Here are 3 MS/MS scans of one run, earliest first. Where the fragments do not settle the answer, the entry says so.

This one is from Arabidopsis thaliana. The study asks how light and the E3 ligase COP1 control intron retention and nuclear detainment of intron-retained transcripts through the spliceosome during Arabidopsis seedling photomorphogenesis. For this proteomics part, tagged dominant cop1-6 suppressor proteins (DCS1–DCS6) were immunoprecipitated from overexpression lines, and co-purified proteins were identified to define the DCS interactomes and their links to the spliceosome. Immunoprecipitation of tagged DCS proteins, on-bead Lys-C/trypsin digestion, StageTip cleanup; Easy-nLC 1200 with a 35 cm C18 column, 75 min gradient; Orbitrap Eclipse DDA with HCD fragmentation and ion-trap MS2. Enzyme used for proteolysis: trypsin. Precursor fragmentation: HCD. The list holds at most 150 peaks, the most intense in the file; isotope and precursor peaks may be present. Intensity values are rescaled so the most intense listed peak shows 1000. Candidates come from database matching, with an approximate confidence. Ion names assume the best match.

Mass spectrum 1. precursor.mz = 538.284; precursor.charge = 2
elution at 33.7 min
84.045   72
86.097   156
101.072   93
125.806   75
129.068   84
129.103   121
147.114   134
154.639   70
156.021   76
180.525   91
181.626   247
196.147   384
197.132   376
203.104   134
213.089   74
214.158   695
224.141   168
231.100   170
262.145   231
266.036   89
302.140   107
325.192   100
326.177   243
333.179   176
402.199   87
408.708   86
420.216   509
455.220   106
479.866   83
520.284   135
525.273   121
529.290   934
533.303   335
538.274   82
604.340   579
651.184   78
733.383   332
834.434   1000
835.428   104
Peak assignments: 147.114 -> y1, 262.145 -> y2, 333.179 -> y3, 420.216 -> y4, 533.303 -> y5, 604.340 -> y6, 733.383 -> y7, 834.434 -> y8, 129.103 -> y1-H2O, 224.141 -> b2-H2O, 325.192 -> b3-H2O, 326.177 -> b3-NH3, 455.220 -> b4-NH3, 525.273 -> b5-H2O, 101.072 -> a1, 214.158 -> a2, 529.290 -> precursor-H2O++, 203.104 -> internal TE-CO, 213.089 -> internal TE-H2O, 231.100 -> internal TE, 302.140 -> internal TEA, 84.045 -> imm(E-H2O), 86.097 -> imm(L/I)
Peptide candidates:
1. QITEALSADK | near certain
PTMs: none; Formula: C45H78N12O18; Calculated monoisotopic mass: 1074.5557 Da; Explained intensity: 75%; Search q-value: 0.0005

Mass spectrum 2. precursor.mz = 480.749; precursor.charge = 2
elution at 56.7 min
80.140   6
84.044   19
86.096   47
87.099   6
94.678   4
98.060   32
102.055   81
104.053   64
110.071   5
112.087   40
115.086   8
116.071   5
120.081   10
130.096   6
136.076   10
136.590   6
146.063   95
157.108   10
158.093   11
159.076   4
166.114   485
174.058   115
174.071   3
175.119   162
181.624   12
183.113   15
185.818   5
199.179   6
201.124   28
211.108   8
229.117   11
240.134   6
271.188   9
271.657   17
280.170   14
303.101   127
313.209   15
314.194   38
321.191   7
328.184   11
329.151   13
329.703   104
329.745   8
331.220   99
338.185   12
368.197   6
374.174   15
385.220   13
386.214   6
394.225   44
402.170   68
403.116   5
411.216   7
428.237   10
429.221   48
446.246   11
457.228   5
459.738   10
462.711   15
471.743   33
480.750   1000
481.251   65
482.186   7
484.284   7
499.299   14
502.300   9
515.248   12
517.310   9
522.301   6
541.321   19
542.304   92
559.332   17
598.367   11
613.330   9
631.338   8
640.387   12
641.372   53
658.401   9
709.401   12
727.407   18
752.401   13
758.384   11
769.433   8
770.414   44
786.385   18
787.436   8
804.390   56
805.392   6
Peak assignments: 175.119 -> y1, 331.220 -> y2, 446.246 -> y3, 559.332 -> y4, 280.170 -> y4++, 658.401 -> y5, 329.703 -> y5++, 787.436 -> y6, 394.225 -> y6++, 174.058 -> b1, 303.101 -> b2, 402.170 -> b3, 515.248 -> b4, 786.385 -> b6, 157.108 -> y1-H2O, 158.093 -> y1-NH3, 313.209 -> y2-H2O, 314.194 -> y2-NH3, 428.237 -> y3-H2O, 429.221 -> y3-NH3, 541.321 -> y4-H2O, 542.304 -> y4-NH3, 271.657 -> y4-NH3++, 640.387 -> y5-H2O, 641.372 -> y5-NH3, 321.191 -> y5-NH3++, 769.433 -> y6-H2O, 770.414 -> y6-NH3, 385.220 -> y6-H2O++, 146.063 -> a1, 374.174 -> a3, 758.384 -> a6, 471.743 -> precursor-H2O++, 480.750 -> precursor++, 201.124 -> internal EV-CO, 211.108 -> internal EV-H2O, 229.117 -> internal EV, 328.184 -> internal VLD, 457.228 -> internal EVLD, 484.284 -> internal VLDR, 84.044 -> imm(E-H2O), 86.096 -> imm(L/I), 102.055 -> imm(E), 104.053 -> imm(M), 112.087 -> imm(R-NH3), 87.099 -> imm(L/I) iso1, 481.251 -> precursor++ iso1
Peptide candidates:
1. [Acetyl]-MEVLDRR | near certain
PTMs: acetylation on the N-terminus; Formula: C39H69N13O13S; Calculated monoisotopic mass: 959.4859 Da; Explained intensity: 75%; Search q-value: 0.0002

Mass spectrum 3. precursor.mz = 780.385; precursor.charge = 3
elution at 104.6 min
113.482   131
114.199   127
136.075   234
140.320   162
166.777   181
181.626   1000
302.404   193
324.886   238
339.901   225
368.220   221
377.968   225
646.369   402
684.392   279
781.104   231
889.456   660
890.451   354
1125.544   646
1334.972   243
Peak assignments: 646.369 -> y5, 889.456 -> y8, 684.392 -> b5, 1125.544 -> b8, 136.075 -> imm(Y)
Peptide candidates:
1. REWVLYYDPDIGGEPLNFR | toss-up